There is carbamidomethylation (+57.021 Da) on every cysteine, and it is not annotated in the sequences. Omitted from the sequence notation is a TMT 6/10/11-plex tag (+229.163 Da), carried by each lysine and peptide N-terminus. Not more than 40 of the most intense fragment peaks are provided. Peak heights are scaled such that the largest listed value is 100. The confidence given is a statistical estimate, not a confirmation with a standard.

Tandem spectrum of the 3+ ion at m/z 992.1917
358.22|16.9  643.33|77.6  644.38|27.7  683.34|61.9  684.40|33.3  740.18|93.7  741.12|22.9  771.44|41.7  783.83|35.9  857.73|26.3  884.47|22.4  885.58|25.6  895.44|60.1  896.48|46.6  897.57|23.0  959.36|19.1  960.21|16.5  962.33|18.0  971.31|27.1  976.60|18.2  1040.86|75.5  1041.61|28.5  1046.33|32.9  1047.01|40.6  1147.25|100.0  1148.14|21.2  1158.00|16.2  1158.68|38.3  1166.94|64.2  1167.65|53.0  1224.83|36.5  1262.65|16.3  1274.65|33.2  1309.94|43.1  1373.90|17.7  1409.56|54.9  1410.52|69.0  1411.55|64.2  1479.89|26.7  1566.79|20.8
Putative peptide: QAVDQISSGFFSPKEPDCFK
Certainty: secure
Not ruled out: n/a
Mods: only the fixed ones; Molecular formula: C126[13C]12H211N28[15N]3O39S; Theoretical neutral mass: 2973.5515 Da; Error: +0.6 ppm; Organism: Homo sapiens; Precursor neutral mass: 2973.553 Da
Peak identities: b1 (358.22), b4 (643.33), b4 iso1 (644.38), y3 (683.34), y3 iso1 (684.40), y8++ or b12-H2O++ (740.18), b5 (771.44), b6 (884.47), y5 (895.44), y12++ (959.36), b15++ (1040.86), y14++ (1046.33), y16-NH3++ or y16-H2O++ (1158.00), y16++ (1166.94), b10 (1262.65), b11 (1409.56)

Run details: The sample is from Homo sapiens. The sample: fraction: 18. Protein cleavage by trypsin. Setup: Orbitrap Fusion Lumos, CID. The fragment scans are low resolution (about ±0.5 m/z).